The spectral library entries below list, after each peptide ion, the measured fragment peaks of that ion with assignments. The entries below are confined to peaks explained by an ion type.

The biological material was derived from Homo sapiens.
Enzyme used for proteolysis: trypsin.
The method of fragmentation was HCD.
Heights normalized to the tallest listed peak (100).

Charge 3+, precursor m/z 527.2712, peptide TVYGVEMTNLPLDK
[102.0552, 13] imm. E
[104.0531, 25] imm. M
[129.1023, 34] y1-18
[130.0863, 16] y1-17
[136.0757, 45] imm. Y
[147.1129, 27] y1
[157.0964, 8] GV internal
[173.1285, 100] a2
[183.1129, 12] b2-18
[201.1233, 61] b2
[216.0974, 8] TN internal
[221.0926, 15] YG internal
[229.1181, 11] VE internal
[262.1388, 27] y2
[320.1591, 13] VYG internal
[326.1710, 18] PLD internal
[403.1960, 8] b4-18
[421.2046, 9] b4
[472.2774, 77] y4
[585.3609, 18] y5
[699.4099, 16] y6
[800.4504, 17] y7
Confidence: 99%

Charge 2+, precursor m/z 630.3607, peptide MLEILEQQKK
[129.1036, 38] y1-18
[147.1137, 17] y1
[215.1407, 10] LE-28 internal
[217.1386, 100] a2
[243.1355, 18] LE internal
[245.1337, 53] b2
[374.1781, 58] b3
[508.2978, 19] y8^2
[564.8405, 20] y9^2
[660.3727, 26] y5
[773.4571, 60] y6
[886.5420, 62] y7
[1015.5865, 64] y8
Confidence: 99%

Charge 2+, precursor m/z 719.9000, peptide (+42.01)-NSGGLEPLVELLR
[129.0658, 7] a1
[157.0607, 8] b1
[175.1188, 16] y1
[202.0825, 18] SGG internal
[226.0825, 40] b2-18
[228.1340, 8] GGL internal
[283.1041, 8] b3-18
[301.1137, 21] b3
[315.1664, 11] SGGL internal
[340.1254, 7] b4-18
[358.1347, 40] b4
[439.2533, 7] EPLV internal
[530.3303, 8] y4
[742.4816, 7] y6
[839.5337, 100] y7
[968.5718, 33] y8
[1138.6882, 16] y10
[1195.7015, 23] y11
Confidence: 99%